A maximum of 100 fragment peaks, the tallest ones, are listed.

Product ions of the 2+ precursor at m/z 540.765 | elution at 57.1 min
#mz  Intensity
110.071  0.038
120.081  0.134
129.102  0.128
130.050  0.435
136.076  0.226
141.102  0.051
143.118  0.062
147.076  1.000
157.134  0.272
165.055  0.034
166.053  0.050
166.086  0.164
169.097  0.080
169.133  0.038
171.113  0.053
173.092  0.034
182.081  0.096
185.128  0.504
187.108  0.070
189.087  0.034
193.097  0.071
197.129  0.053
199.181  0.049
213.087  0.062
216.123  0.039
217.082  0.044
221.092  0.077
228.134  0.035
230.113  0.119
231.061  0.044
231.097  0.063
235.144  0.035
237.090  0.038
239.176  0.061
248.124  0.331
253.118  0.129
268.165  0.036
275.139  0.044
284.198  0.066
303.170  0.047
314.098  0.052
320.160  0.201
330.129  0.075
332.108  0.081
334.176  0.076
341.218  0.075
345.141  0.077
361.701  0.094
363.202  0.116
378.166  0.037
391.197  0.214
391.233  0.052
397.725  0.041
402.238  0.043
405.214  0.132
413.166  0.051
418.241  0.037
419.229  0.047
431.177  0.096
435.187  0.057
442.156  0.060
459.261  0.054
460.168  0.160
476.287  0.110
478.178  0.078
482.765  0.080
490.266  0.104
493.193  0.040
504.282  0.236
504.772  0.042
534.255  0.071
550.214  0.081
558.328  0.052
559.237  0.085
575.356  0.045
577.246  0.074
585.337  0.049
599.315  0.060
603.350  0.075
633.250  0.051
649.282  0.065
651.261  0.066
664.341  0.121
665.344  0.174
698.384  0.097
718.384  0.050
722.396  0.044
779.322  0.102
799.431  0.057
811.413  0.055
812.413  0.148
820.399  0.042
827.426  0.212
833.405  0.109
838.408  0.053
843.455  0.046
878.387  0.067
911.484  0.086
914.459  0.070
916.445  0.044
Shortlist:
1. IAVGYVDDTQ (99%)
Modified residues: none; Cleavages seen: 8 of 9; Taxon: Homo sapiens; Precursor neutral mass: 1079.515 Da; Residues the ladder does not order: I1-A2
Peak identities: {"147.076": "y1", "185.128": "b2", "130.050": "y1-NH3", "248.124": "y2", "157.134": "a2", "504.282": "b5", "136.076": "immonium Y", "391.197": "internal AVGY", "320.160": "internal VGY", "460.168": "y4-H2O", "230.113": "y2-H2O", "476.287": "a5", "833.405": "b8", "779.322": "y7-H2O", "431.177": "internal VDDT", "559.237": "y5-H2O", "332.108": "internal DDT", "478.178": "y4", "221.092": "internal GY", "345.141": "y3-H2O", "603.350": "b6", "341.218": "b4", "330.129": "internal VDD", "577.246": "y5", "193.097": "internal GY-CO", "878.387": "y8-H2O", "284.198": "b3", "231.097": "y2-NH3", "143.118": "internal AV-CO", "435.187": "internal GYVD", "171.113": "internal AV", "314.098": "internal DDT-H2O", "718.384": "b7", "585.337": "b6-H2O", "419.229": "internal VGYV", "575.356": "a6", "217.082": "internal DT", "231.061": "internal DD", "916.445": "b9-H2O", "493.193": "internal YVDD", "378.166": "internal YVD", "228.134": "internal AVG", "189.087": "internal DT-CO"}
Probably co-isolated: ALREEVESF, charge 2, m/z 540.27; its peaks: y1 166.086, y2 253.118, b5 599.315, b6 698.384, b7 827.426, b8 914.459

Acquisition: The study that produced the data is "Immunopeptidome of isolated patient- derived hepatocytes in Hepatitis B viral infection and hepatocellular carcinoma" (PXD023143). The sample derives from Homo sapiens. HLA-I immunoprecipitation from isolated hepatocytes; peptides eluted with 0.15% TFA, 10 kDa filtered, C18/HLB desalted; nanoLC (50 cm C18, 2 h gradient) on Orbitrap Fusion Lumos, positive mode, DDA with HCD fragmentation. There was no protease digestion in this experiment. Spectra were acquired by HCD fragmentation; the instrument was Orbitrap Fusion Lumos.